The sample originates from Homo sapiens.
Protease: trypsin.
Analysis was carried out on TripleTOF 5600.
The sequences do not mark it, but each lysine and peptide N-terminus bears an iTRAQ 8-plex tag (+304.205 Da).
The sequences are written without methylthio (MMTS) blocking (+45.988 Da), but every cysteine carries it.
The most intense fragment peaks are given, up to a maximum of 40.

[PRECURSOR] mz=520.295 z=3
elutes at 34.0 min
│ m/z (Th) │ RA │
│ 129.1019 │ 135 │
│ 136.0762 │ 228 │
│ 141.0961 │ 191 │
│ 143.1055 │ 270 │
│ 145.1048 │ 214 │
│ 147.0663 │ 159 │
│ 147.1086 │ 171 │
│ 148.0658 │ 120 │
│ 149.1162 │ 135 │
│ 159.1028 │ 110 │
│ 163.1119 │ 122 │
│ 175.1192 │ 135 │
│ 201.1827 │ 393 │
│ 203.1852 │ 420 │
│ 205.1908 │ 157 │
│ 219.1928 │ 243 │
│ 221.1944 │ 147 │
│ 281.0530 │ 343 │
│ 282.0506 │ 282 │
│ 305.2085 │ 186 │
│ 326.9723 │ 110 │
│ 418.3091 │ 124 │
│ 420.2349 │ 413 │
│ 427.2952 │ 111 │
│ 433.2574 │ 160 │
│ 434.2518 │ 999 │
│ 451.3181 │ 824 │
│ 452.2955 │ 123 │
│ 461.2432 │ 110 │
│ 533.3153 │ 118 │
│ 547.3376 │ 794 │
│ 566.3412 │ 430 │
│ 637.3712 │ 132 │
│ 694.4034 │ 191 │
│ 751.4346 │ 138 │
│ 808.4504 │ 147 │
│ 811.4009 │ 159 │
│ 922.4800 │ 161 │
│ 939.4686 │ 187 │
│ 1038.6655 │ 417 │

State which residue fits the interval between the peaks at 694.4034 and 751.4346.
A residue mass of 57.0215, that of glycine (G), matches the observed gap of 57.0312.

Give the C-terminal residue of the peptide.
K (lysine).

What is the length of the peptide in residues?
It contains 9 residues.

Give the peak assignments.
451.3181 [y(1) +K]; 566.3412 [y(2) +D]; 637.3712 [y(3) +A]; 434.2518 [b(1) +E]; 547.3376 [b(2) +I]; 694.4034 [b(3) +F]; 751.4346 [b(4) +G]; 808.4504 [b(5) +G]; 922.4800 [b(6) +N]; 305.2085 [intact tag]

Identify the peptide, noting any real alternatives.
EIFGGNADK (0.99)

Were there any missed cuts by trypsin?
No site was missed.

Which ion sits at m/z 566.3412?
The peak at m/z 566.3412 is the ion y(2), which here means the last 2 residues (DK), charge 1+.